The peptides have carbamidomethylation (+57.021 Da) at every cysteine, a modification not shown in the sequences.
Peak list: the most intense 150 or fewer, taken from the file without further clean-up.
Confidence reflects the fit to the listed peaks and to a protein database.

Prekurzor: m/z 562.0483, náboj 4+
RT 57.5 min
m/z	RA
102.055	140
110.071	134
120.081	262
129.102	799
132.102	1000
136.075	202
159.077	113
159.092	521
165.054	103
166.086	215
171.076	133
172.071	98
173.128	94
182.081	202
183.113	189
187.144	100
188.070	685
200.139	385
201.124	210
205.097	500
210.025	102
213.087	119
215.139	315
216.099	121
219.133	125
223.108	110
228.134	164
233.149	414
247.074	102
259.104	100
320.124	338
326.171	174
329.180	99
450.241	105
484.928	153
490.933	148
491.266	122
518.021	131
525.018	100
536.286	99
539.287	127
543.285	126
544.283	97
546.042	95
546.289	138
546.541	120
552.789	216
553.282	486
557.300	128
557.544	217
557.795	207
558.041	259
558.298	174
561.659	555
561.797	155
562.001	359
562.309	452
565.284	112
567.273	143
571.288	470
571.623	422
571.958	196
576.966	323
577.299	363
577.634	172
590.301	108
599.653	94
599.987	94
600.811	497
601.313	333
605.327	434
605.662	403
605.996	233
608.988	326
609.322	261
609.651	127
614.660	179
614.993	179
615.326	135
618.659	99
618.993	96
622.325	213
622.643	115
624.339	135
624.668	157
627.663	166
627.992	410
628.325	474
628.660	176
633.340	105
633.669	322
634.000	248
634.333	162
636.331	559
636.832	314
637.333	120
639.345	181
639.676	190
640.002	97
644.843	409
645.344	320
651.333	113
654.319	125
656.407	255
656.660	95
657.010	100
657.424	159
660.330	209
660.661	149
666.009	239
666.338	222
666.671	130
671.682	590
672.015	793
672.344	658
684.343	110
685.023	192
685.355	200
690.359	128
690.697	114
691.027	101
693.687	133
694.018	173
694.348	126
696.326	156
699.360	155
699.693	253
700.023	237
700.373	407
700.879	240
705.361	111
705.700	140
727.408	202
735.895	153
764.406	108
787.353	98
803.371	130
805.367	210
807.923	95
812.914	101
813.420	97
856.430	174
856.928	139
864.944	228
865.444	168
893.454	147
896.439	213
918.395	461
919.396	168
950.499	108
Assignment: LARTIGDRMGEAKASGNLGNTL, very high, 99%
Mods: none; Chemical formula: C92H161N31O32S; Matched intensity: 34%; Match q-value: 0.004; From protein: G-protein-signaling modulator 1 (GPSM1, Q86YR5); Protein's organism: Homo sapiens; Order not fixed by the main ion series: L1-D7, R8-G10, S15-G16
Matched peaks:
* 102.055 = immonium E
* 132.102 = y1
* 215.139 = y2-H2O
* 216.099 = internal ASG
* 233.149 = y2
* 259.104 = internal SGN
* 329.180 = y3-H2O
* 490.933 = b14+++
* 491.266 = b14+++ 13C
* 536.286 = b10++
* 557.544 = precursor-H2O++++
* 557.795 = precursor-NH3++++
* 558.041 = precursor-NH3++++ 13C
* 576.966 = b17+++
* 577.299 = b17+++ 13C
* 577.634 = b17+++ 13C2
* 600.811 = b11++
* 601.313 = b11++ 13C
* 614.660 = b18+++
* 614.993 = b18+++ 13C
* 615.326 = b18+++ 13C2
* 633.669 = b19+++
* 634.000 = b19+++ 13C
* 634.333 = b19+++ 13C2
* 636.331 = b12++
* 636.832 = b12++ 13C
* 637.333 = b12++ 13C2
* 671.682 = b20+++
* 672.015 = b20+++ 13C
* 672.344 = b20+++ 13C2
* 700.373 = b13++
* 700.879 = b13++ 13C
* 705.361 = b21+++
* 705.700 = b21+++ 13C
* 727.408 = b7
* 735.895 = b14++
* 807.923 = b16++
* 856.430 = b17-NH3++
* 856.928 = b17-NH3++ 13C
* 864.944 = b17++
* 865.444 = b17++ 13C
* 893.454 = y18-H2O++

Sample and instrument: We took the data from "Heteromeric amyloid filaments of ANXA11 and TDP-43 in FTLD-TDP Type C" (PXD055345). The material is from Homo sapiens. Sample details: material: prefrontal cortex, sarkosyl-insoluble filament extract; clinical group: FTLD-TDP type C; extract: sarkosyl-insoluble, chymotrypsin digest; fraction: 1. Proteolysis: chymotrypsin. Tandem mass spectra were obtained on Q Exactive Plus by means of HCD fragmentation.